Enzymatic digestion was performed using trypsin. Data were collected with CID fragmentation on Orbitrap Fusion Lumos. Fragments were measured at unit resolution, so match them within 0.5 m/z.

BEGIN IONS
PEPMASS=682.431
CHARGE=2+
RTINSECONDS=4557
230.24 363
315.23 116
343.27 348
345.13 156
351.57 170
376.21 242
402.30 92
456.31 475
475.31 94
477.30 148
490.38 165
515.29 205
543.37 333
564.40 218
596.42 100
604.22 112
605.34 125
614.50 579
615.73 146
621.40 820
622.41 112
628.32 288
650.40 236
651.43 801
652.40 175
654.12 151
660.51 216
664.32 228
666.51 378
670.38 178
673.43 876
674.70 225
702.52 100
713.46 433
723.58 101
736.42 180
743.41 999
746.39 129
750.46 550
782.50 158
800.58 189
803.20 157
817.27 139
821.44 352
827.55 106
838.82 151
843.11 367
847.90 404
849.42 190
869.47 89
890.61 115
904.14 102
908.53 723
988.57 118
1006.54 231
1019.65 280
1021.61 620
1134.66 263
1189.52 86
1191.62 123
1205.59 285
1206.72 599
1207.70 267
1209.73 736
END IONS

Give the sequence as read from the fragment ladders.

The precursor is at m/z 682.431, its charge is 2+, and its neutral mass is 1362.847 Da.

y series, reading in from the C-terminus, initial value water plus a proton (19.018):
y1 376.21: +357.19 = K(+229.16)
y2 477.30: +101.09 = T
y3 564.40: +87.10 = S
y4 651.43: +87.03 = S
y5 750.46: +99.03 = V
y6 821.44: +70.98 = A
y7 908.53: +87.09 = S
y8 1021.61: +113.08 = L/I
From: last y ion; to: whole peptide (MH+); difference: 342.24 = L/I with the terminal +229.16

Reading the b ions from the N-terminus, with a proton (1.007) as the start:
b1 343.27: +342.26 = L/I with the terminal +229.16
b2 456.31: +113.04 = L/I
b3 543.37: +87.06 = S
b4 614.50: +71.13 = A
b5 713.46: +98.96 = V
b6 800.58: +87.12 = S
b8 988.57: +187.99 = maybe G + M, or S + T; order not shown
(MH+ - H2O) less the final b ion: 357.27 = K(+229.16)

Sequence matched: [+229.1629]-LLSAVSSTK[+229.1629] (theoretical mass 1362.849 Da). The mass differences alone cannot distinguish L from I.

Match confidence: 99%
Ion assignments:
* 376.21 = y1 +K[+229.1629]
* 477.30 = y2 +T
* 564.40 = y3 +S
* 651.43 = y4 +S
* 750.46 = y5 +V
* 821.44 = y6 +A
* 908.53 = y7 +S
* 1021.61 = y8 +L
* 343.27 = b1 +[+229.1629]-L
* 456.31 = b2 +L
* 543.37 = b3 +S
* 614.50 = b4 +A
* 713.46 = b5 +V
* 800.58 = b6 +S
* 988.57 = b8 +ST
* 596.42 = b4-H2O
* 782.50 = b6-H2O
* 869.47 = b7-H2O
* 315.23 = a1
* 515.29 = a3
* 673.43 = prec-H2O²⁺
* 652.40 = y4 13C